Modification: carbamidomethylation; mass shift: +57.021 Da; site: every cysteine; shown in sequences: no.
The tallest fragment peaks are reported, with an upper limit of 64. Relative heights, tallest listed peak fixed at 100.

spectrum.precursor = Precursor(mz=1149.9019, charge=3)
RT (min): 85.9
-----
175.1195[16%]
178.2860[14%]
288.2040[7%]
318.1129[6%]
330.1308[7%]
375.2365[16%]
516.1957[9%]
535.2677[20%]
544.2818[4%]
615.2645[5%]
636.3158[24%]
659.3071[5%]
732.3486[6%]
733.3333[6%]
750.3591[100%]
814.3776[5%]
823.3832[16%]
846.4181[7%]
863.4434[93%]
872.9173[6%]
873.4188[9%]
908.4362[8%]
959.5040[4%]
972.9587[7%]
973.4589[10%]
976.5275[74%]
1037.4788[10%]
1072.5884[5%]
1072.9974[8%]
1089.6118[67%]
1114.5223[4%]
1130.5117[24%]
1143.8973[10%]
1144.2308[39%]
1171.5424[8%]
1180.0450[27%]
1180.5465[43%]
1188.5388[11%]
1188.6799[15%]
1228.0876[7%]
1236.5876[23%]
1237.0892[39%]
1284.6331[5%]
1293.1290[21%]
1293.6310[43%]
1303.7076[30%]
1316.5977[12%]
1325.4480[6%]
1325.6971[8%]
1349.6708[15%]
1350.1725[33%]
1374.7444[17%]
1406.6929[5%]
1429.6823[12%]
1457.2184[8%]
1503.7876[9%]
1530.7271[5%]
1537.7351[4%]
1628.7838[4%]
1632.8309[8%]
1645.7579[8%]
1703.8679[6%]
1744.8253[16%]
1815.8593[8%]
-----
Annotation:
- 175.1195: y1 +R
- 288.2040: y2 +I
- 375.2365: y3 +S
- 535.2677: y4 +C
- 636.3158: y5 +T
- 750.3591: y6 +N
- 863.4434: y7 +L
- 976.5275: y8 +L
- 1089.6118: y9 +L
- 1188.6799: y10 +V
- 1303.7076: y11 +D
- 1374.7444: y12 +A
- 1503.7876: y13 +E
- 1632.8309: y14 +E
- 1703.8679: y15 +A
- 318.1129: b3 +MAD
- 544.2818: b5 +LL
- 659.3071: b6 +D
- 1188.5388: b11
- 1316.5977: b12 +Q
- 1429.6823: b13 +L
- 1530.7271: b14 +T
- 1645.7579: b15 +D
- 823.3832: b15 2+
- 1744.8253: b16 +V
- 872.9173: b16 2+
- 1815.8593: b17 +A
- 908.4362: b17 2+
- 972.9587: b18 2+ +E
- 1037.4788: b19 2+ +E
- 1072.9974: b20 2+ +A
- 1130.5117: b21 2+ +D
- 1180.0450: b22 2+ +V
- 1236.5876: b23 2+ +L
- 1293.1290: b24 2+ +L
- 1349.6708: b25 2+ +L
- 1406.6929: b26 2+ +N
- 1457.2184: b27 2+ +T
- 732.3486: y6-H2O
- 733.3333: y6-NH3
- 846.4181: y7-NH3
- 959.5040: y8-NH3
- 1072.5884: y9-NH3
- 814.3776: b15-H2O 2+
- 1171.5424: b22-NH3 2+
- 1628.7838: b30-NH3 2+
- 1143.8973: parent-H2O 3+
- 1144.2308: parent-NH3 3+
- 330.1308: internal AEE
- 873.4188: b16 2+ iso1
- 973.4589: b18 2+ iso1
- 1180.5465: b22 2+ iso1
- 1237.0892: b23 2+ iso1
- 1293.6310: b24 2+ iso1
- 1350.1725: b25 2+ iso1
Top hit: MADLLDATHGYQLTDVAEEADVLLLNTCSIR (high, 99%)
Mods: only the fixed ones
Formula: C147H239N39O52S2
Monoisotopic mass: 3446.6698 Da
Precursor error: +4.1 ppm
Explained intensity: 94%
Bond coverage: 23 of 30
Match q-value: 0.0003
Source protein: tRNA-2-methylthio-N(6)-dimethylallyladenosine synthase (miaB, P0AEI3)
Organism: Escherichia coli
Order not shown by the fragments: M1-D3, A7-Y11

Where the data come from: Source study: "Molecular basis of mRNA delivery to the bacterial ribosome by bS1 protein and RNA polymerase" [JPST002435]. Organism of origin: Escherichia coli. Experimental condition: fraction: peptide SEC fraction 5. The protease here was trypsin. Instrument: Orbitrap Fusion Lumos (fragmentation by HCD).